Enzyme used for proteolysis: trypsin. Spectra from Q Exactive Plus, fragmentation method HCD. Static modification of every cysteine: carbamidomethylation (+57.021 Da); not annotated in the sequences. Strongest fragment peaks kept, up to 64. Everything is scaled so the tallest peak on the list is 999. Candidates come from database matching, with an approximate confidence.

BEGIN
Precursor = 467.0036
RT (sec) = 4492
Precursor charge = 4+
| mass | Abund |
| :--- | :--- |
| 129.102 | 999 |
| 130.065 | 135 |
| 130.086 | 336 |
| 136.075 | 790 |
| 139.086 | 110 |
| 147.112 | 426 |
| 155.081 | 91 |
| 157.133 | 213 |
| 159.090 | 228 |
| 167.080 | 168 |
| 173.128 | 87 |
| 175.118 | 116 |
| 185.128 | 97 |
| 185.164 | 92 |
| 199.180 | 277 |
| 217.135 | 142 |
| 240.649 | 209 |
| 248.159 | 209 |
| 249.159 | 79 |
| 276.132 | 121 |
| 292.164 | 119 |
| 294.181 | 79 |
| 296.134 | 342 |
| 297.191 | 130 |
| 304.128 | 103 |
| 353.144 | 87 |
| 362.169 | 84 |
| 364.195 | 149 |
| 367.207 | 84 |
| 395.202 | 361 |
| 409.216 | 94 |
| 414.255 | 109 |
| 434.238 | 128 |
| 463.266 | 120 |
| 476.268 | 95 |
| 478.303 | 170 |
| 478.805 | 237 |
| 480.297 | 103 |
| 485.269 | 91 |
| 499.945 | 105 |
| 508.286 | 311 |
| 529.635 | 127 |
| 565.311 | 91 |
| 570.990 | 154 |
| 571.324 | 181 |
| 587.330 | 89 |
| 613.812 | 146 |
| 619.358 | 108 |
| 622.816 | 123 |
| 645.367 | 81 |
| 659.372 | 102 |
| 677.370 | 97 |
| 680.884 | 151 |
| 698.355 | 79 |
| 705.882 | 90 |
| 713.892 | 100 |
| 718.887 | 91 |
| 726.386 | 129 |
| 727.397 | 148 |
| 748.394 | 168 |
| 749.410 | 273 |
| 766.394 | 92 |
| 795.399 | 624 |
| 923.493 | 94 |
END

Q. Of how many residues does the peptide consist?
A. It has 16 residues.

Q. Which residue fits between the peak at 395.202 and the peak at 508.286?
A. It works out to 113.084, which fits leucine or isoleucine (L/I) (residue mass 113.084).

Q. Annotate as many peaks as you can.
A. y1 +K 147.112, y2 +T 248.159, y3 +W 434.238, y6 +PTY 795.399, y7 +K 923.493, y10^2 +GTY 622.816, b3 +GTH 296.134, b4 +V 395.202, b5 +L 508.286, y1-18 129.102, y1-17 130.086, y10-18^2 613.812, a4 367.207, int PTY 362.169, immonium Y 136.075, immonium W 159.090

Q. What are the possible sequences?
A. GTHVLLGTYKPTYWTK, confident

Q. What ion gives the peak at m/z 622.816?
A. That's y10^2 at m/z 622.816, in other words the last 10 residues (GTYKPTYWTK), charge 2+.

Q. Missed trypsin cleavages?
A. No, none.

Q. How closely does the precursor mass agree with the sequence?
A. Calculated m/z 467.0044 implies an error of -1.6 ppm.

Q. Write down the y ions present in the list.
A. y1, y2, y3, y6, y7 and y10.